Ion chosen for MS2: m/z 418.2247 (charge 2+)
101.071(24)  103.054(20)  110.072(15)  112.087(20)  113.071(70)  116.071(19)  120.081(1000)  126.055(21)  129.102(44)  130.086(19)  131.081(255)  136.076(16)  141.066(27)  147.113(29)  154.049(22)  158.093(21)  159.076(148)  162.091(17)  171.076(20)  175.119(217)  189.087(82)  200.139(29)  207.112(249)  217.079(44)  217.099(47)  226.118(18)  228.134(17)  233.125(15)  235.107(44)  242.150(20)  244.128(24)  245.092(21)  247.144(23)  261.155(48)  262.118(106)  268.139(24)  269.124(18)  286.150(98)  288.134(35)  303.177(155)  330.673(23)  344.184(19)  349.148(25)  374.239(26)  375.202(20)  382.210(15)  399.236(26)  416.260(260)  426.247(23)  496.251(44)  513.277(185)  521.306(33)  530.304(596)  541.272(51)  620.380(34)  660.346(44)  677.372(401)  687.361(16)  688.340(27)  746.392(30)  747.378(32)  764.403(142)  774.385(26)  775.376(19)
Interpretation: ASFNLQR, confident, 99%
PTMs: none | Formula: C36H58N12O11 | Calculated monoisotopic mass: 834.4348 Da | Mass error: +0.1 ppm | Explained intensity: 81% | Bonds covered: 6 of 6 | Order not shown by the fragments: none
Assigned peaks: imm Q = 101.071; imm R-NH3 = 112.087; imm F = 120.081; a2 = 131.081; b2-H2O = 141.066; y1-NH3 = 158.093; b2 = 159.076; y1 = 175.119; internal NL-CO = 200.139; internal SF-CO = 207.112; internal NL = 228.134; internal SF = 235.107; internal LQ = 242.150; internal FN = 262.118; y2-NH3 = 286.150; b3-H2O = 288.134; y2 = 303.177; y5-NH3²⁺ = 330.673; internal SFN = 349.148; internal FNL = 375.202; y3-NH3 = 399.236; y3 = 416.260; y4-NH3 = 513.277; y4 = 530.304; y5-NH3 = 660.346; y5 = 677.372; y6-H2O = 746.392; y6-NH3 = 747.378; y6 = 764.403

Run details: The sample material stems from Drosophila melanogaster. Cleaved with trypsin. Recorded with HCD fragmentation (instrument: Q Exactive).